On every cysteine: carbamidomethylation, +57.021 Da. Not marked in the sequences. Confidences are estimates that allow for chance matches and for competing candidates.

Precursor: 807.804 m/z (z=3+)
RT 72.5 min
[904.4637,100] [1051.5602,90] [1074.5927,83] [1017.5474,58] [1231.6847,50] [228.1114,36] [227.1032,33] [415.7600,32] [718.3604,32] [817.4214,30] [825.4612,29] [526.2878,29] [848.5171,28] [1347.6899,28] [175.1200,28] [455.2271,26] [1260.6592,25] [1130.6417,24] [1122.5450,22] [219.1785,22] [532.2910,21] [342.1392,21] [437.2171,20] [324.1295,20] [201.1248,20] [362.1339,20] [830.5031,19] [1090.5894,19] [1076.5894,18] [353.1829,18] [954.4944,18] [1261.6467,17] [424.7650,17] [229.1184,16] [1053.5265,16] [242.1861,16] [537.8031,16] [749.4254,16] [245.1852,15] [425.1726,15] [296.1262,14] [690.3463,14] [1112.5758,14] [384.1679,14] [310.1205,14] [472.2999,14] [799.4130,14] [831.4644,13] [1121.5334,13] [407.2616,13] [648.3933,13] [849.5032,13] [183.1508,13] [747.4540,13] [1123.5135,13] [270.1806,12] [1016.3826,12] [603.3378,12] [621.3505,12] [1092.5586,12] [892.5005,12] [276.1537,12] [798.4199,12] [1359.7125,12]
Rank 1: K(+27.99)LAPPLVTLLSGEPEVQYVALR
Probability correct: 0.40
Runners-up: none of these, 0.60
Ion assignments:
175.1200	y1
242.1861	a2
270.1806	b2
407.2616	int(PPLV)
415.7600	b8-H2O²⁺
424.7650	b8²⁺
472.2999	b9-H2O²⁺
537.8031	y9²⁺
749.4254	y6
830.5031	b8-H2O
831.4644	y7-NH3
848.5171	b8
892.5005	b17-NH3²⁺
1074.5927	y9
1076.5894	y20²⁺
1260.6592	y11
1347.6899	y12

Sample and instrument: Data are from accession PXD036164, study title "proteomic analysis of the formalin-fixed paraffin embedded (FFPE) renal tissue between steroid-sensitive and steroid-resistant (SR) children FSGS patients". The material is from Homo sapiens. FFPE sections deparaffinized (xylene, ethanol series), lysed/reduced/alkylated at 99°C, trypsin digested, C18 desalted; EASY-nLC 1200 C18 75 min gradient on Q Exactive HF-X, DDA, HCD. The proteins were cleaved with trypsin. Fragmentation method: HCD.